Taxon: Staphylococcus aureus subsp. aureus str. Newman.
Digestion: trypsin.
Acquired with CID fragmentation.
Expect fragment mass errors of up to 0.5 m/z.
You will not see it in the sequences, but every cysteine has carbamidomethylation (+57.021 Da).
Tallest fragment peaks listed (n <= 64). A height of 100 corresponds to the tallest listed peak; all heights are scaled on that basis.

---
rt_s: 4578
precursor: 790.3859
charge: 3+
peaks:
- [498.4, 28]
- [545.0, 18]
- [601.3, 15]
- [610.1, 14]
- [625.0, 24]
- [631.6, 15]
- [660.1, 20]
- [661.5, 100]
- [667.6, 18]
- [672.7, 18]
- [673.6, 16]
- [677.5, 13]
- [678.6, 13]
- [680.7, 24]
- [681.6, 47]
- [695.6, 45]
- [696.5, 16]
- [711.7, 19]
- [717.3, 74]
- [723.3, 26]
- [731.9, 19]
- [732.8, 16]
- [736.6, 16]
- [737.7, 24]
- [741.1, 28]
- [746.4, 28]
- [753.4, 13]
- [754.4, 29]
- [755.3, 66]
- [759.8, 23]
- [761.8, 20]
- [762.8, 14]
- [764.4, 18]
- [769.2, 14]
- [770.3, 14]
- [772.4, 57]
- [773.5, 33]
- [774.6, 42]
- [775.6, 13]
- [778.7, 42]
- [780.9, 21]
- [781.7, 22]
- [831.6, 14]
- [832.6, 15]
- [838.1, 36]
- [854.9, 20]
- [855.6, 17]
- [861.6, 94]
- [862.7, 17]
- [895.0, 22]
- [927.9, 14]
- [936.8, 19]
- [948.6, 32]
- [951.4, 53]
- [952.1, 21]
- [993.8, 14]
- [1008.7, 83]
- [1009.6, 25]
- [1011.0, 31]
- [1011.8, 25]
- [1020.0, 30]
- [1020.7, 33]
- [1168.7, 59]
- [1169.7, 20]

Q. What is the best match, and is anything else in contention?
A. SDQHNLK[Label:13C(6)15N(2)]EQLCFSLYNAQR[Label:13C(6)15N(4)] (99%)

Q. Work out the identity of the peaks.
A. [(498.4, "y4"), (545.0, "b9++"), (661.5, "y5"), (677.5, "b6-H2O"), (681.6, "b11++"), (695.6, "b6"), (696.5, "b6 M+1"), (755.3, "b12++"), (774.6, "y6"), (775.6, "y6 M+1"), (831.6, "b7"), (838.1, "y13++"), (861.6, "y7"), (862.7, "y7 M+1"), (936.8, "b15++"), (993.8, "b16++"), (1008.7, "y8"), (1009.6, "y8 M+1"), (1168.7, "y9"), (1169.7, "y9 M+1")]

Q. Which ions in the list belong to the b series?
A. b6, b7, b9, b11, b12, b15 and b16.

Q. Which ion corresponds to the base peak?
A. The annotation at m/z 661.5 is y5, which stands for the last 5 residues (YNAQR), charge 1+.